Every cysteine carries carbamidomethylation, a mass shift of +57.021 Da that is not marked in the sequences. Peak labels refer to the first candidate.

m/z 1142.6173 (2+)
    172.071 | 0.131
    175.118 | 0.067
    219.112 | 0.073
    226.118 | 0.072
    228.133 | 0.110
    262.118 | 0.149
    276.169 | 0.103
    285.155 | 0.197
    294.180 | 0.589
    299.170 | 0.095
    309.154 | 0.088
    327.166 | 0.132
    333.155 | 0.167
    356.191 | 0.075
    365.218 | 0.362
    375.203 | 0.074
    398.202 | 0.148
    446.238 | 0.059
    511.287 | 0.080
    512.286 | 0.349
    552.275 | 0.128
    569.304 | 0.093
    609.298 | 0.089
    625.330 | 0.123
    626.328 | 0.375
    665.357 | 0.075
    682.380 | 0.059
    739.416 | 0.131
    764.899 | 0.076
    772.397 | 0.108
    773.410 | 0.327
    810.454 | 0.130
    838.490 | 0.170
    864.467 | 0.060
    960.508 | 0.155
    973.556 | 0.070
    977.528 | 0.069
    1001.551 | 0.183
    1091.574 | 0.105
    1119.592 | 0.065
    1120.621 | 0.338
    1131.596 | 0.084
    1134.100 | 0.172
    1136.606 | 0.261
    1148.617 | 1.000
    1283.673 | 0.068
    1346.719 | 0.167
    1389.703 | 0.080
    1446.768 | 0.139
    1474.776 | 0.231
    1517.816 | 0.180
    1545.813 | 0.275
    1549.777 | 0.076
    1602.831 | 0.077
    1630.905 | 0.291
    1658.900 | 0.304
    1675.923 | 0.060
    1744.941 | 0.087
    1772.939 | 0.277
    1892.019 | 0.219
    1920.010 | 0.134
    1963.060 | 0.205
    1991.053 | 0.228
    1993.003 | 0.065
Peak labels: 1148.617 b10; 294.180 y2; 626.328 y5; 365.218 y3; 512.286 y4; 1120.621 a10; 773.410 b14(2+); 1658.900 b15; 1630.905 a15; 1772.939 b16; 1545.813 b14; 1136.606 y10; 1474.776 b13; 1991.053 b18; 1892.019 a17; 1963.060 a18; 285.155 b3; 1001.551 b9; 1517.816 a14; 1134.100 precursor-NH3(2+); 838.490 b8; 333.155 internal NFA; 1346.719 b12; 960.508 b17(2+); 262.118 internal NF; 398.202 internal PTQA; 1920.010 b17; 327.166 internal PTQ; 739.416 y6; 172.071 b2; 810.454 y7; 552.275 b6-NH3; 625.330 internal PTQALN; 228.133 internal NL; 276.169 y2-H2O; 299.170 internal NLA; 569.304 b6; 609.298 y5-NH3; 309.154 internal PTQ-H2O; 1744.941 a16; 1131.596 b10-NH3; 511.287 internal PTQAL; 1602.831 y13; 764.899 b14-NH3(2+); 356.191 b4; 665.357 b7-NH3; 375.203 internal LNF; 219.112 internal FA; 973.556 a9; 1283.673 y11; 446.238 internal ALNF; 682.380 b7
Shortlist:
#1 GNLANVIRYFPTQALNFAFK - 99%
Modifications: none; Formula: C108H162N28O27; Share of listed intensity explained: 91%; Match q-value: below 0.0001; Observed mass: 2283.220 Da; Residues whose order the peaks leave open: G1-N2, N5-V6, P11-T12, F19-K20

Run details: The sample was prepared from Mus musculus. Recorded for this sample: genotype: wild type. enzyme=trypsin. MS instrument: Q Exactive Plus | fragmentation: HCD.